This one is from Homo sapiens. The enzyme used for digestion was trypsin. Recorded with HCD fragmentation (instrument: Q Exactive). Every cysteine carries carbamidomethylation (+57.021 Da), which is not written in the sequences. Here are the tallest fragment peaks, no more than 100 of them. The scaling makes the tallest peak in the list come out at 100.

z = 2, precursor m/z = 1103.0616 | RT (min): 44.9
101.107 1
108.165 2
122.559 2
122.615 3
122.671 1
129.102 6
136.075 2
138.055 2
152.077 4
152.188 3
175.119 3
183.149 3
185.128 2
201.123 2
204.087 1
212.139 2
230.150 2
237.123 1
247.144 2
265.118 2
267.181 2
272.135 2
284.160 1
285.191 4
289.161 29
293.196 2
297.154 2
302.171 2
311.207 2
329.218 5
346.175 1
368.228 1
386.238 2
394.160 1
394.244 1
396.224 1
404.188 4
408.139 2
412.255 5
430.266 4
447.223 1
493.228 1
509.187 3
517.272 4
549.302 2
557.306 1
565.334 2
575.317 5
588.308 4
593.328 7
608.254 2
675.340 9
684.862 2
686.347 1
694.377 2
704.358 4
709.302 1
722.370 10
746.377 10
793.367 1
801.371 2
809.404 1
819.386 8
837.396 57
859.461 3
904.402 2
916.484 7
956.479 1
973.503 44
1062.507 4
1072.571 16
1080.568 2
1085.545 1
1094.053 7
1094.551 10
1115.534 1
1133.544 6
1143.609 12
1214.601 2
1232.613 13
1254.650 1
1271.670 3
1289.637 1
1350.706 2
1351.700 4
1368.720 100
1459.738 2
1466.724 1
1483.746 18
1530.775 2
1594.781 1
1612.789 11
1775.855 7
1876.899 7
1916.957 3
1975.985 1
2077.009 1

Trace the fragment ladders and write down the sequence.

The neutral mass calculated from the precursor m/z 1103.0616 and charge 2+ is 2204.109 Da.

With water plus a proton (19.018) as the starting point, the y ladder from the C-terminus reads:
y1 175.119: +156.101 = R
y2 289.161: +114.042 = N
y3 404.188: +115.027 = D
y4 517.272: +113.084 = L/I
y5 588.308: +71.036 = A
y6 675.340: +87.032 = S
y7 746.377: +71.037 = A
y8 859.461: +113.084 = L/I
y9 916.484: +57.023 = G
y10 973.503: +57.019 = G
y11 1072.571: +99.068 = V
y12 1143.609: +71.038 = A
y13 1271.670: +128.061 = Q
y14 1368.720: +97.050 = P
y15 1483.746: +115.026 = D
y16 1612.789: +129.043 = E
y17 1775.855: +163.066 = Y
y18 1876.899: +101.044 = T
y20 2077.009: +200.110 = a gap, perhaps L/I + S, or T + V
Interval from the last y ion to the full peptide (MH+): 128.11 = K

b ladder (N-terminus first), start = proton (1.007):
b2 230.150: +229.143 = a gap, perhaps K + T
b3 329.218: +99.068 = V
b4 430.266: +101.048 = T
b5 593.328: +163.062 = Y
b6 722.370: +129.042 = E
b7 837.396: +115.026 = D
b9 1062.507: +225.111 = a gap, perhaps P + Q
b10 1133.544: +71.037 = A
b11 1232.613: +99.069 = V
b12 1289.637: +57.024 = G
b14 1459.738: +170.101 = a gap, perhaps A + V, or G + L/I
b15 1530.775: +71.037 = A
b? 1916.957: +386.182 = a gap (residues unknown)
How far from the last b ion to MH+ minus water? 270.15 = a gap, perhaps N + R

From b 230.150, y 2077.009 and the neutral mass: 101.04 = T

The peptide matched here is KTVTYEDPQAVGGLASALDNR; its mass is calculated as 2204.107 Da. The ladders do not distinguish L from I.

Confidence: 0.99
Fragment ions:
mz,ion
1368.720,y14
837.396,b7
973.503,y10
289.161,y2
1483.746,y15
1072.571,y11
1232.613,b11
1143.609,y12
1612.789,y16
1094.551,precursor-NH3(2+)
722.370,b6
746.377,y7
675.340,y6
819.386,b7-H2O
1775.855,y17
1876.899,y18
593.328,b5
916.484,y9
1094.053,precursor-H2O(2+)
1133.544,b10
575.317,b5-H2O
329.218,b3
412.255,b4-H2O
404.188,y3
430.266,b4
588.308,y5
517.272,y4
704.358,b6-H2O
1062.507,b9
1351.700,y14-NH3
1271.670,y13
175.119,y1
509.187,internal-TYED
859.461,y8
1916.957,b19
1214.601,b11-H2O
565.334,a5
230.150,b2
272.135,y2-NH3
311.207,b3-H2O
408.139,internal-YED
1350.706,y14-H2O
1459.738,b14
185.128,internal-LA
684.862,y14(2+)
1530.775,b15
302.171,internal-TVT
212.139,b2-H2O
265.118,internal-TY
694.377,a6
201.123,internal-TV
136.075,Y immonium
297.154,internal-PQA
1289.637,b12
493.228,internal-VTYE
396.224,internal-PQAV
956.479,y10-NH3
1594.781,y16-H2O
237.123,internal-TY-CO
394.160,internal-TYE
1254.650,y13-NH3
1115.534,b10-H2O
2077.009,y20
1466.724,y15-NH3
284.160,internal-TVT-H2O
101.107,a1
809.404,b16(2+)